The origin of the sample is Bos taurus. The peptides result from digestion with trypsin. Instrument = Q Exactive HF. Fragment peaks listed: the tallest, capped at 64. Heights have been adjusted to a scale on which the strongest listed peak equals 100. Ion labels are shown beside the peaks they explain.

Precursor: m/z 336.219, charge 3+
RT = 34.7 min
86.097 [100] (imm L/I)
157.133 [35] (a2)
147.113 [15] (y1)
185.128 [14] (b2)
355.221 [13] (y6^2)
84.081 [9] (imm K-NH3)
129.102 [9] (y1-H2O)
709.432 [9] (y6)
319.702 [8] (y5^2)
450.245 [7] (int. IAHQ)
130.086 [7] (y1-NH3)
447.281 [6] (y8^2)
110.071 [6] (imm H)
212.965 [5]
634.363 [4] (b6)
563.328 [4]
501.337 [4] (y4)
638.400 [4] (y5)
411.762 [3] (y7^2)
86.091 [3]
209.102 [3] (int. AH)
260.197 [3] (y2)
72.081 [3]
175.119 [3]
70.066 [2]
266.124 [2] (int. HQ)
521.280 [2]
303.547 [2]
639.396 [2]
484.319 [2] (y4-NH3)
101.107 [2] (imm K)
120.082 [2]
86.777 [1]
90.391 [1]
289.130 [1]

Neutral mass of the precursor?
Mass (neutral) 1005.635 Da, computed as (m/z − 1.00728) × 3.

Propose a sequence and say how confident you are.
LAIAHQLIK
Posterior probability: 99%

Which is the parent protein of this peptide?
NAD(+) diphosphatase (NUDT13, Q1RMI9), residues 331 to 339.

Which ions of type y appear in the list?
y1, y2, y4, y5, y6, y7 and y8.

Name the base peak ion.
The signal at m/z 86.097 is annotated imm L/I: the immonium ion of leucine or isoleucine.

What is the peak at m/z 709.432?
The ion at m/z 709.432 is y6, corresponding to the last 6 residues (AHQLIK), charge 1+.